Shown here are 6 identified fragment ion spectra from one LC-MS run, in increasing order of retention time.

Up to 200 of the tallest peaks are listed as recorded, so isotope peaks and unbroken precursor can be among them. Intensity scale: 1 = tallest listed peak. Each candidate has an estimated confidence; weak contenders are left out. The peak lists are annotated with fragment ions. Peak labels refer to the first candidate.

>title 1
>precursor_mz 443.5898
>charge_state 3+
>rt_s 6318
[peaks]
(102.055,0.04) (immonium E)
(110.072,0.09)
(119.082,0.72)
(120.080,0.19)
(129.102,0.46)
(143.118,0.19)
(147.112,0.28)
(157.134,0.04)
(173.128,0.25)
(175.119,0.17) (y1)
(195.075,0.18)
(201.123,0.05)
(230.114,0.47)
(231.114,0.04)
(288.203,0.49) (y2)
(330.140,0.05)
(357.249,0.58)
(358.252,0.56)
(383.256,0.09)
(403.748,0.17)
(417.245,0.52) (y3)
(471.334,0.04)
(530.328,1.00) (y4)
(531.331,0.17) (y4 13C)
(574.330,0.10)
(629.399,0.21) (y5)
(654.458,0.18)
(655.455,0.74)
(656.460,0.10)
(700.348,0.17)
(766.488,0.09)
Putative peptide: NGKEVTAVIELR 90%
Precursor error: +1.2 ppm
Bond coverage: 5 of 11

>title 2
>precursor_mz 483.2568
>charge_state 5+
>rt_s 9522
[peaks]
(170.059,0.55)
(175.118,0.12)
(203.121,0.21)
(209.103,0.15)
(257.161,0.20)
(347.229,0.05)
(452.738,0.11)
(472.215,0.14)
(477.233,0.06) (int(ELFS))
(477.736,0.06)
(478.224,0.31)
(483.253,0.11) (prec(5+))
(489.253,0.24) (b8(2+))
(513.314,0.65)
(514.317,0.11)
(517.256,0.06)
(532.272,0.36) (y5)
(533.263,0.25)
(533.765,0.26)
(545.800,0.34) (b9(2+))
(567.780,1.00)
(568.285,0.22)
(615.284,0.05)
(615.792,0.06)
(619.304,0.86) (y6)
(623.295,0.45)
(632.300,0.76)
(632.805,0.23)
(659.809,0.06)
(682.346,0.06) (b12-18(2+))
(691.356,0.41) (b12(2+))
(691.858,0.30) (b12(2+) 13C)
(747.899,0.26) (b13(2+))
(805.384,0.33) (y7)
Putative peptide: LKDKEHPELFSGLIWSGEQAK 90%
Precursor error: -0.4 ppm
Bond coverage: 7 of 20

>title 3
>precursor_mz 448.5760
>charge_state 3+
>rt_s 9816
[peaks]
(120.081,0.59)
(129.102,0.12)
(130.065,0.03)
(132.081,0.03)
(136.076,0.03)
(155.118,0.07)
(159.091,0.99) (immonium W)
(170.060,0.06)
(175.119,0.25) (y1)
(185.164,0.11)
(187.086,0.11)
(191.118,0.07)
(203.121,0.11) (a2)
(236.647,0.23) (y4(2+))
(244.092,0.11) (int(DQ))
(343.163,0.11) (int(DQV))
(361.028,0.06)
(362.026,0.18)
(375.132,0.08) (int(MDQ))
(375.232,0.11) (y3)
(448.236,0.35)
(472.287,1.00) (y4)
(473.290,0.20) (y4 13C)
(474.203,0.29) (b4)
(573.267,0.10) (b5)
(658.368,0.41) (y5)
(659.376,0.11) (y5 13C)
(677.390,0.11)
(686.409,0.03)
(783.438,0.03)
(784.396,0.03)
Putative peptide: VMDQVIWPTVR 99%
Precursor error: -0.4 ppm
Bond coverage: 6 of 10

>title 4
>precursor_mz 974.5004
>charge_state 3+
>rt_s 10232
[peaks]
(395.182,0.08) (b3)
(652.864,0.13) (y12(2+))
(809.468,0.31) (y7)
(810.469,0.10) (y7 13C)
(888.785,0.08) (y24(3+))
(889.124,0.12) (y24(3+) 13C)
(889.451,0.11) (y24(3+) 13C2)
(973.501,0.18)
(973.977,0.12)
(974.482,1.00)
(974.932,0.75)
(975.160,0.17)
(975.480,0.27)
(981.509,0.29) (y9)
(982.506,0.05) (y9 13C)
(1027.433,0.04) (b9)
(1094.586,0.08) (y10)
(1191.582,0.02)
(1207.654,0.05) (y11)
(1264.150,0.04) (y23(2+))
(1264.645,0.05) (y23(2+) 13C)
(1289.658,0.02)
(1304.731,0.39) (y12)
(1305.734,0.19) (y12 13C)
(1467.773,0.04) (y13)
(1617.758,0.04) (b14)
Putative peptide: AWHDTSDTIGKIEYPLIGDPTHVISR 90%
Precursor error: +2.5 ppm
Bond coverage: 9 of 25

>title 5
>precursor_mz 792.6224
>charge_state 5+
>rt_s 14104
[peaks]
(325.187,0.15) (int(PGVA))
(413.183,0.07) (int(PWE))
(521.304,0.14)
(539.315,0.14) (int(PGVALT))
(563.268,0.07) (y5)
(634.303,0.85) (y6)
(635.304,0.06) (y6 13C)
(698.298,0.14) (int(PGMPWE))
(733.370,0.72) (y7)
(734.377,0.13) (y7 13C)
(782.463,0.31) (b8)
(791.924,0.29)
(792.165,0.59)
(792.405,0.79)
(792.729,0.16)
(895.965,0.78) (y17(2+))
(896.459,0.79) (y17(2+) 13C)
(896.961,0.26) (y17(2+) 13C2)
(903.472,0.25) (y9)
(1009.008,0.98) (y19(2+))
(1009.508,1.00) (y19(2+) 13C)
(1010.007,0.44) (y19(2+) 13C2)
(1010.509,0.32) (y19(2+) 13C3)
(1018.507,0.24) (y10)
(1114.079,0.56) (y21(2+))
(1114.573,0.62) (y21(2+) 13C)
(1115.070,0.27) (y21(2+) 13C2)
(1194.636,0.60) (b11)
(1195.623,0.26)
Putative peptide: LAALKPGMPWEPGVALTPLPEPGKVDYLDGLVADATEK 90%
Precursor error: -1.2 ppm
Bond coverage: 10 of 37

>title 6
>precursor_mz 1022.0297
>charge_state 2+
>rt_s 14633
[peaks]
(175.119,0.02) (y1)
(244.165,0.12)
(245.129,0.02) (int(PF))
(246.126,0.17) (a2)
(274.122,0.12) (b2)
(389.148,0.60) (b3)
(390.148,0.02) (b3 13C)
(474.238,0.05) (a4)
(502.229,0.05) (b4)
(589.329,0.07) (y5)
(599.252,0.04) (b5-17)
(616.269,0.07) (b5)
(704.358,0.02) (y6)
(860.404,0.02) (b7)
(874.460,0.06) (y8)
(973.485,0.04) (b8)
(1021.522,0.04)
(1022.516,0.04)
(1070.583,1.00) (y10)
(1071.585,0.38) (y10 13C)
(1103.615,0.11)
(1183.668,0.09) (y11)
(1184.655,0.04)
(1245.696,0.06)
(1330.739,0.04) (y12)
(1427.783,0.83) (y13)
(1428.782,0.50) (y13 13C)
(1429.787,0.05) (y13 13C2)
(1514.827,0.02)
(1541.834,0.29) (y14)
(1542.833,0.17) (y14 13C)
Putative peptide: C(cam)LDINPFLPVGIDLTEAR 99%
Precursor error: -2.8 ppm
Bond coverage: 11 of 17

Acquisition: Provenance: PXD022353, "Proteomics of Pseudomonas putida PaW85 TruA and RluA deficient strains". The sample analysed here came from Pseudomonas putida KT2440. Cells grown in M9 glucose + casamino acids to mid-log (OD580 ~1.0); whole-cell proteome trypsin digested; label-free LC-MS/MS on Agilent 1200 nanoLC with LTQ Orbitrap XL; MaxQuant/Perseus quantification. Conditions of this sample: strain: PaW85 (KT2440 isogenic); material: whole cells; genotype: wild type; medium: M9 glucose + casamino acids; time: mid-log phase. Protease: trypsin. MS/MS acquired on LTQ Orbitrap XL.